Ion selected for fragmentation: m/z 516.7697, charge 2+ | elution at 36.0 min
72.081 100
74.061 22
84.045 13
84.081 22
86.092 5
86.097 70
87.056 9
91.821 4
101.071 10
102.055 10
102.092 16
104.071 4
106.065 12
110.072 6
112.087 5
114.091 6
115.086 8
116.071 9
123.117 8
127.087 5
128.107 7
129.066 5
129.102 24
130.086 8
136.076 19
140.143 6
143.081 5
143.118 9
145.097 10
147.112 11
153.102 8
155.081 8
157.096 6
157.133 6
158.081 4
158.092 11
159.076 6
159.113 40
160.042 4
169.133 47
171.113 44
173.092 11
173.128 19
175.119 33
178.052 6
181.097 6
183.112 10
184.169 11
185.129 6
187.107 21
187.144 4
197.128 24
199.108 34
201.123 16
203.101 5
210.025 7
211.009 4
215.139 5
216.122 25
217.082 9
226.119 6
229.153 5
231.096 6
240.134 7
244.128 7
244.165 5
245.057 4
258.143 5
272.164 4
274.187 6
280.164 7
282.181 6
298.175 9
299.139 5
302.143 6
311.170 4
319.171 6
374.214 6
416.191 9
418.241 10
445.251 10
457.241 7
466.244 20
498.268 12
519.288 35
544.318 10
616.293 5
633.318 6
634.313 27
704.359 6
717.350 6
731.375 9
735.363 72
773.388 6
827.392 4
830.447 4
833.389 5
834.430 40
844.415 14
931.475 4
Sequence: TPVTDTVGSR [confident]
Share of listed intensity explained: 40% | Protein match: Uracil phosphoribosyltransferase (upp, A0QT32) | Residues: 56-65 | Protein's organism: Mycolicibacterium smegmatis | Order not shown by the fragments: G8-S9
Annotated peaks: 72.081 = Imm-V, 74.061 = a1, 112.087 = Imm-R-NH3, 158.092 = y1-NH3, 171.113 = a2, 175.119 = y1, 181.097 = b2-H2O, 199.108 = b2, 226.119 = int VGS-H2O, 240.134 = int TVG-H2O, 244.128 = int VGS, 258.143 = int TVG, 280.164 = b3-H2O, 298.175 = b3, 302.143 = y3-NH3, 319.171 = y3, 418.241 = y4, 457.241 = y9-H2O++, 466.244 = y9++, 519.288 = y5, 634.313 = y6, 717.350 = y7-H2O, 735.363 = y7, 834.430 = y8, 931.475 = y9

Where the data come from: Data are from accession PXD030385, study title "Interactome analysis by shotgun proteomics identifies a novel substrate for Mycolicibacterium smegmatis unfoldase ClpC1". The biological source of the sample is Mycolicibacterium smegmatis MC2 155. Recorded for this sample: strain: MC2155; treatment: anti-FLAG co-immunoprecipitation. The proteins had been digested by trypsin. MS/MS acquired on Q Exactive.